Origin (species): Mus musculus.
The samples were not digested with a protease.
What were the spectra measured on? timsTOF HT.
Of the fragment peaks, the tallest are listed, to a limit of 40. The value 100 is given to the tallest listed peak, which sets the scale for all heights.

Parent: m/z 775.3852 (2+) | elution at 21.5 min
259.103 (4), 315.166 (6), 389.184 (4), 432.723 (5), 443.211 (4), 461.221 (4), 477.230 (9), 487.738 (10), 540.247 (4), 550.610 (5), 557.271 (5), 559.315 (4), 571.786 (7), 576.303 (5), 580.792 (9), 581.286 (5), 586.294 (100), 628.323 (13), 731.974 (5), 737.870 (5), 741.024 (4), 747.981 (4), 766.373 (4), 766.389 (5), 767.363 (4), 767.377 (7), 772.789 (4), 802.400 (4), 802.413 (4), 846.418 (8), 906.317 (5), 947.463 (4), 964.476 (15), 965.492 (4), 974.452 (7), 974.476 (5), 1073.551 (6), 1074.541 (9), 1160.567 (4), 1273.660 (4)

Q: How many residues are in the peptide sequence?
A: 14 residues.

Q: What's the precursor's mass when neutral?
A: It is 1548.756 Da, since (m/z − 1.00728) × 2 gives that value.

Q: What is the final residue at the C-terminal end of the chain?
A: Glycine [G].

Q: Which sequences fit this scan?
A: RENSVPYQVSLNSG
Conf.: 0.99
Not ruled out: n/a

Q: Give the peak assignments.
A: 477.230 (y5), 576.303 (y6), 964.476 (y9), 586.294 (b5), 846.418 (b7), 974.476 (b8), 487.738 (b8^2+), 1073.551 (b9), 1160.567 (b10), 580.792 (b10^2+), 1273.660 (b11), 737.870 (b13^2+), 259.103 (y3-18), 947.463 (y9-17), 571.786 (b10-18^2+), 628.323 (b11-18^2+), 766.373 (prec-18^2+), 315.166 (int. QVS), 389.184 (int. PYQ)

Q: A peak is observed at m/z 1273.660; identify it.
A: Assignment for m/z 1273.660: b11, i.e. the first 11 residues (RENSVPYQVSL), charge 1+.

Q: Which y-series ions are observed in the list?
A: y5, y6 and y9.

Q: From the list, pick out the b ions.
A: b5, b7, b8, b9, b10, b11 and b13.

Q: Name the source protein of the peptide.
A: Trypsin-4 (Try4, Q9R0T7), residues 31 to 44 (shared; other genes: 4).